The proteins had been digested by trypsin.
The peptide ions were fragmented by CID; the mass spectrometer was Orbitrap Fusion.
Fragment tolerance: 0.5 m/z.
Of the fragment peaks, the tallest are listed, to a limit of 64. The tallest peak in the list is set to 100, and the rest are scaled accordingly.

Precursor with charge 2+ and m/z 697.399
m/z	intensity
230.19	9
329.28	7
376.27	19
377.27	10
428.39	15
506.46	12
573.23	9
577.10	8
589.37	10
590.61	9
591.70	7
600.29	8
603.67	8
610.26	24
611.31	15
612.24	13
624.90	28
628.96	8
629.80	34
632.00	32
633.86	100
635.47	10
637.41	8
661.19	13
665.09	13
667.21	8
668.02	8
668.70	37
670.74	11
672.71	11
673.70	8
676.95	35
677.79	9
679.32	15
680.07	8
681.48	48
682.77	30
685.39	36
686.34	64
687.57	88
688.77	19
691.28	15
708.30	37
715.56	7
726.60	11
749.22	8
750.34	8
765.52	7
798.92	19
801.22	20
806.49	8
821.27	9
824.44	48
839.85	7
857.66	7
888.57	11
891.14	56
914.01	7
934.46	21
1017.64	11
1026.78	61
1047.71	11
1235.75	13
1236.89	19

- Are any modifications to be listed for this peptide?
  Yes. To be listed: a TMT 6/10/11-plex tag on the N-terminus.

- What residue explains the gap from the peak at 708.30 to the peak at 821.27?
  gap=112.97; residue=leucine or isoleucine (L/I); residue mass=113.08

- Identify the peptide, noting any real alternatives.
  (tmt)-FESDILLATR
Certainty: confident

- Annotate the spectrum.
  329.28 y3-H2O, 506.46 b2, 573.23 y5, 680.07 a4, 686.34 y6, 708.30 b4, 801.22 y7, 821.27 b5, 888.57 y8, 934.46 b6, 1017.64 y9, 1047.71 b7

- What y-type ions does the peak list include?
  y5, y6, y7, y8 and y9.

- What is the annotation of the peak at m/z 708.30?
  Ion b4 is the peak at m/z 708.30: the first 4 residues (FESD), charge 1+.

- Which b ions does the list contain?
  b2, b4, b5, b6 and b7.

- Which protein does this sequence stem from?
  Uncharacterized protein (PAPYR_6470, A0ABQ8UKE6), residues 1506 to 1515.